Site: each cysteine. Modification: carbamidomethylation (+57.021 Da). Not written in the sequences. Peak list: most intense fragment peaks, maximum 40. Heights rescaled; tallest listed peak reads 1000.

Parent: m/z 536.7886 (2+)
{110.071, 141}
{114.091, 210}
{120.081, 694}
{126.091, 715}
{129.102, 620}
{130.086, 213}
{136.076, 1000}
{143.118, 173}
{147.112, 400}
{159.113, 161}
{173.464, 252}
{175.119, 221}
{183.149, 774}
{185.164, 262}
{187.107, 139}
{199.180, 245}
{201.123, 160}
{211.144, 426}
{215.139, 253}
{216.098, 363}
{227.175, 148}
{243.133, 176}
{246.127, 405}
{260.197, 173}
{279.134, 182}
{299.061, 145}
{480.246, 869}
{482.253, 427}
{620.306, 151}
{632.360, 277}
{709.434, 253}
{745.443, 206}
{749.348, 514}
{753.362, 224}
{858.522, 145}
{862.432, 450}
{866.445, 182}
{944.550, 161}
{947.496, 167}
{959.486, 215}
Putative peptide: LPIEMDNIK
Confidence in the match: confident
Calculated monoisotopic mass: 1071.5634 Da
Explained intensity: 37%
Backbone bonds with an ion: 6 of 8
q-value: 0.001
Observed mass: 1071.563 Da
Residues whose order the peaks leave open: M5-N7
Ion assignments:
mz,ion
129.102,y1-H2O
130.086,y1-NH3
147.112,y1
183.149,a2
211.144,b2
260.197,y2
480.246,y8++
620.306,y5
749.348,y6
862.432,y7
959.486,y8

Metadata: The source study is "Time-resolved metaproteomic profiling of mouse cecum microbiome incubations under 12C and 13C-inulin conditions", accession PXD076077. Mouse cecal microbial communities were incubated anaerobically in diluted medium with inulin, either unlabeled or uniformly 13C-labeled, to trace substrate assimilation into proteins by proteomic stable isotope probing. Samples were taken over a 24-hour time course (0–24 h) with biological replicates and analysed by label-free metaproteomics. Proteolytic enzyme: trypsin. Tandem mass spectra were obtained on Orbitrap Fusion by means of HCD fragmentation.